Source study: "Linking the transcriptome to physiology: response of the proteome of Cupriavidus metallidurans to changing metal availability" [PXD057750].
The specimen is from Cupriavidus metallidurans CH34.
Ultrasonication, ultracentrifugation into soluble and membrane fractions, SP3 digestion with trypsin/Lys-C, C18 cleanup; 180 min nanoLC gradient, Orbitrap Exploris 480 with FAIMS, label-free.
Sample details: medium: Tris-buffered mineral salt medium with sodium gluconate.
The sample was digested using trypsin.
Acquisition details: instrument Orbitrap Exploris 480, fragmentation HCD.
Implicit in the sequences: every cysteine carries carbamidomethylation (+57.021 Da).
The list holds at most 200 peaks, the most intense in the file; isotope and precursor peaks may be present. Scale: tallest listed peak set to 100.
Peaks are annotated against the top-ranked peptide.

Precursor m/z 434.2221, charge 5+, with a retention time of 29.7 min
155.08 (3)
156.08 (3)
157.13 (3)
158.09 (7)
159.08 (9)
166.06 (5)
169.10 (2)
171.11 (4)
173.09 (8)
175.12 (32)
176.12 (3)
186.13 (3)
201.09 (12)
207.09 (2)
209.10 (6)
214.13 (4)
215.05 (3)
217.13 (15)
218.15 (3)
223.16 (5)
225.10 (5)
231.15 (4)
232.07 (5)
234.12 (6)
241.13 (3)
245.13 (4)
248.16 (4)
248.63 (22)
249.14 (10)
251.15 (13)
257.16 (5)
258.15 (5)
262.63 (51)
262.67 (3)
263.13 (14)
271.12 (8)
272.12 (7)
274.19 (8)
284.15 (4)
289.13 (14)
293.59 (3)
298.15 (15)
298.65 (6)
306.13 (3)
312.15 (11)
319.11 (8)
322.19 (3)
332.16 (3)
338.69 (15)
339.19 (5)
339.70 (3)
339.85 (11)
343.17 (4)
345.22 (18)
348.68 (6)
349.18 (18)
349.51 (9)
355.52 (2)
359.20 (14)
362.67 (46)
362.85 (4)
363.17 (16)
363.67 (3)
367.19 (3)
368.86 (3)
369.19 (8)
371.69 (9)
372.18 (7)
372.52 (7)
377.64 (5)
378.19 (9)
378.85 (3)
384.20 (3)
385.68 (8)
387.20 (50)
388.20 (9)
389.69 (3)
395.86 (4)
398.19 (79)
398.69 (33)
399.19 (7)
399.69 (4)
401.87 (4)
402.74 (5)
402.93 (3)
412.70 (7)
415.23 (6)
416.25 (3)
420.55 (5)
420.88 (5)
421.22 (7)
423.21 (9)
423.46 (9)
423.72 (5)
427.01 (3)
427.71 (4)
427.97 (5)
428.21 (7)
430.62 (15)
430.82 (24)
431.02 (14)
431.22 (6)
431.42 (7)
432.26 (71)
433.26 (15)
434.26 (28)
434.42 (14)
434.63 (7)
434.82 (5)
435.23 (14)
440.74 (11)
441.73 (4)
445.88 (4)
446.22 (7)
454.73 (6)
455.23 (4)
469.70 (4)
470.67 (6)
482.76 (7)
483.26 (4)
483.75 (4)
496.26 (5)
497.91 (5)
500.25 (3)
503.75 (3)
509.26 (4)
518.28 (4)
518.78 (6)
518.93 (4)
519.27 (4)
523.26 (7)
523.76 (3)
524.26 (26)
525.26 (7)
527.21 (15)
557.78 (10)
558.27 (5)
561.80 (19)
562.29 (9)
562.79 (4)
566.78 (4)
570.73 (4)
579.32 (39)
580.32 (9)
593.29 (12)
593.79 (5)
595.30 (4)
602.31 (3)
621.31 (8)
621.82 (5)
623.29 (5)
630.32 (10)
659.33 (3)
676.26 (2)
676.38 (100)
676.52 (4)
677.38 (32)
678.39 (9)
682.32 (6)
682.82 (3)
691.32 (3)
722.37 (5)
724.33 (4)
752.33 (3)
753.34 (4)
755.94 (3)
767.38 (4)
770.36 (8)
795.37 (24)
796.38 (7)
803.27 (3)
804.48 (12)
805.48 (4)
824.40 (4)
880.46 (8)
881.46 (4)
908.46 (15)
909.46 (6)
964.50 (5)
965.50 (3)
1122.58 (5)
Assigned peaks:
m/z 175.12: y_1+ +R
m/z 274.19: y_2+ +V
m/z 345.22: y_3+ +A
m/z 432.26: y_4+ +S
m/z 579.32: y_5+ +F
m/z 676.38: y_6+ +P
m/z 338.69: y_6++
m/z 402.74: y_7++ +K
m/z 964.50: y_8+ +C
m/z 482.76: y_8++
m/z 518.28: y_9++ +A
m/z 1122.58: y_10+ +S
m/z 630.32: y_11++ +H
m/z 258.15: b_2+ +RT
m/z 387.20: b_3+ +E
m/z 524.26: b_4+ +H
m/z 262.63: b_4++
m/z 595.30: b_5+ +A
m/z 298.15: b_5++
m/z 724.33: b_6+ +E
m/z 362.67: b_6++
m/z 795.37: b_7+ +A
m/z 398.19: b_7++
m/z 908.46: b_8+ +I
m/z 454.73: b_8++
m/z 523.26: b_9++ +H
m/z 349.18: b_9+++
m/z 566.78: b_10++ +S
m/z 378.19: b_10+++
m/z 682.32: b_12++ +AC
m/z 497.91: b_13+++ +K
m/z 158.09: y_1-NH3+
m/z 257.16: y_2-NH3+
m/z 415.23: y_4-NH3+
m/z 509.26: y_9-H2O++
m/z 621.31: y_11-H2O++
m/z 241.13: b_2-NH3+
m/z 369.19: b_3-H2O+
m/z 446.22: b_8-NH3++
m/z 557.78: b_10-H2O++
m/z 558.27: b_10-NH3++
m/z 593.29: b_11-H2O++
m/z 359.20: a_3+
m/z 496.26: a_4+
m/z 767.38: a_7+
m/z 880.46: a_8+
m/z 430.62: parent-H2O^5
m/z 430.82: parent-NH3^5
m/z 159.08: internal-SA
m/z 171.11: internal-AV
m/z 173.09: internal-AE-CO
m/z 201.09: internal-AE
m/z 207.09: internal-HS-H2O
m/z 209.10: internal-HA
m/z 217.13: internal-PF-CO
m/z 223.16: internal-IH-CO
m/z 225.10: internal-HS
m/z 232.07: internal-AC
m/z 245.13: internal-PF
m/z 251.15: internal-IH
m/z 289.13: internal-CK
m/z 319.11: internal-SAC
m/z 332.16: internal-PFS
m/z 176.12: y_1+ iso1
m/z 263.13: b_4++ iso1
m/z 298.65: b_5++ iso1
m/z 349.51: b_9+++ iso1
m/z 363.17: b_6++ iso1
m/z 363.67: b_6++ iso2
m/z 388.20: b_3+ iso1
m/z 398.69: b_7++ iso1
m/z 399.19: b_7++ iso2
m/z 399.69: b_7++ iso3
m/z 431.02: parent-NH3^5 iso1
m/z 431.22: parent-NH3^5 iso2
m/z 431.42: parent-NH3^5 iso3
m/z 433.26: y_4+ iso1
m/z 483.26: y_8++ iso1
m/z 523.76: b_9++ iso1
m/z 525.26: b_4+ iso1
m/z 580.32: y_5+ iso1
m/z 593.79: b_11-H2O++ iso1
m/z 621.82: y_11-H2O++ iso1
m/z 677.38: y_6+ iso1
m/z 678.39: y_6+ iso2
m/z 796.38: b_7+ iso1
m/z 881.46: a_8+ iso1
m/z 909.46: b_8+ iso1
m/z 965.50: y_8+ iso1
First choice: RTEHAEAIHSACKPFSAVR [confident]
Monoisotopic mass: 2166.0753 Da | Explained intensity: 69% | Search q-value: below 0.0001 | Protein match: Aminotransferase (DegT/DnrJ/EryC1/StrS-family) (Rmet_2724, Q1LJS9) | Location: 264-282 | Protein's organism: Cupriavidus metallidurans | Measured neutral mass: 2166.074 Da | Stretches of unproven order: R1-T2